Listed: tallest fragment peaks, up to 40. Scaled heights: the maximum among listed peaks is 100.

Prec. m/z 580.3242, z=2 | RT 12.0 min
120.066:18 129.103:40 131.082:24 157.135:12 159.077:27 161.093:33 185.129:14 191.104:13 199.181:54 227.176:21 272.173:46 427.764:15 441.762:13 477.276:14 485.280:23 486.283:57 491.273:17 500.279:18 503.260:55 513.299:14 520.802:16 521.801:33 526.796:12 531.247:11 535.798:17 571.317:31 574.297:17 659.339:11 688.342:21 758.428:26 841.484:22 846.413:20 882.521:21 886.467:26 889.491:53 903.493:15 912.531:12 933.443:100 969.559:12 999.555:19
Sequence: AGKALRDAVSAT
Confidence: 0.35
Measured neutral mass: 1158.634 Da
Matched peaks: 571.317 = p-H2O^2, 886.467 = y9-NH3, 485.280 = b10^2, 882.521 = b9, 120.066 = y1, 535.798 = y11-H2O^2, 520.802 = b11^2, 903.493 = y9, 441.762 = b9^2, 191.104 = y2, 969.559 = b10

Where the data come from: In terms of species, the sample is from Desulfofundulus sp. TPOSR. Sample conditions: strain: TPOSR (DSM 110707); genome: GCF_011393055.1; material: cells; treatment: lactate (20 mM) as electron donor; time: mid-exponential phase. The peptides come from proteins digested with trypsin. Mass spectrometer Orbitrap Exploris 480, fragmentation HCD.